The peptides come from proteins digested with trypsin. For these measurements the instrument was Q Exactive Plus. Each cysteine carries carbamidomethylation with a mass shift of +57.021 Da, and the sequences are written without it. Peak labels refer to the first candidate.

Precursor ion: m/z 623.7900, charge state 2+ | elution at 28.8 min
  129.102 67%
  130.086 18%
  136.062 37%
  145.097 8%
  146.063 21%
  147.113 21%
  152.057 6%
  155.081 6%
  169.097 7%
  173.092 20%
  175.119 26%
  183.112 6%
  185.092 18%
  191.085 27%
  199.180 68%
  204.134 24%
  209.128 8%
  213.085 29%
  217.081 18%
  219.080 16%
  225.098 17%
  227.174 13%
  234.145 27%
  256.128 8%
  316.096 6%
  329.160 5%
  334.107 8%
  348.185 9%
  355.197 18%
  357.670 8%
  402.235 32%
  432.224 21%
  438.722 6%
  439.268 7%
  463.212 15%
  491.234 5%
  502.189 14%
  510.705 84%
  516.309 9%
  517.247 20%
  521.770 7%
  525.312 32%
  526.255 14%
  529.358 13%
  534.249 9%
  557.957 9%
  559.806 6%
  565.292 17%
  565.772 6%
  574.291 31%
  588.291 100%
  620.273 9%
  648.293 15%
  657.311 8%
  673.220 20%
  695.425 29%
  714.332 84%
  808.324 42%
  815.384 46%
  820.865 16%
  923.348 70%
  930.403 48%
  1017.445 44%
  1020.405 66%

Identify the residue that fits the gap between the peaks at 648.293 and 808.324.
The spacing comes out at 160.031. That corresponds to cysteine (C) with carbamidomethylation, residue mass 160.031.

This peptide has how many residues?
11 amino acid residues.

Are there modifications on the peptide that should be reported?
None to report.

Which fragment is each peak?
147.113,y1 +K
234.145,y2 +S
348.185,y3 +N
463.212,y4 +D
534.249,y5 +A
648.293,y6 +N
808.324,y7 +C
923.348,y8 +D
1020.405,y9 +P
510.705,y9^2
227.174,b2 +II
129.102,y1-H2O
130.086,y1-NH3
502.189,y9-NH3^2
199.180,a2
673.220,internal PDCNAD

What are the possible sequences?
#1 IIPDCNADNSK	very high, 99%

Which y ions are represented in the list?
y1, y2, y3, y4, y5, y6, y7, y8 and y9.